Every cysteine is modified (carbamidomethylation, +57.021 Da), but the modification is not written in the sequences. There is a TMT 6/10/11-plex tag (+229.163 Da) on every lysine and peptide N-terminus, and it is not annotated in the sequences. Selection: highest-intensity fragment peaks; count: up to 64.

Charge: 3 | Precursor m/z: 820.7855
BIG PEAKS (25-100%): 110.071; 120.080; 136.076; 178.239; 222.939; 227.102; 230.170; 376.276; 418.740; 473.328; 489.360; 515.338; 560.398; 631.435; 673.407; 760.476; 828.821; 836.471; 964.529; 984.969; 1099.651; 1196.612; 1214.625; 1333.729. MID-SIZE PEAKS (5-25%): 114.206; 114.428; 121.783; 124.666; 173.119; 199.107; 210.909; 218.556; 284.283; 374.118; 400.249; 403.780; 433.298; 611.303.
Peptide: TLATGYQYSFPELEAALK (confidence 0.99)
Modifications: only the fixed ones | Molecular formula: C109[13C]8H180N22[15N]2O33 | Calculated monoisotopic mass: 2459.3354 Da | Bond coverage: 11 of 17 | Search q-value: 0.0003 | Protein's organism: Felis catus | Order taken from the database: T1-A3, T4-G5, Y8-S9, P11-L13
Matched peaks:
- 120.08: F immonium
- 136.08: Y immonium
- 199.11: internal PE-CO
- 227.10: internal PE
- 230.17: cleaved tag
- 376.28: y1
- 489.36: y2
- 515.34: b3
- 560.40: y3
- 611.30: internal PELEAA
- 631.44: y4
- 673.41: b5
- 760.48: y5
- 836.47: b6
- 964.53: b7
- 1099.65: y8
- 1196.61: b9-H2O
- 1214.63: b9

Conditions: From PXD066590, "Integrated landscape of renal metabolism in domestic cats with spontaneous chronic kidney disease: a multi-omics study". The sample is from Felis catus. Conditions of this sample: material: kidney medulla. The digest was prepared with trypsin. Instrument for these spectra: Orbitrap Fusion Lumos.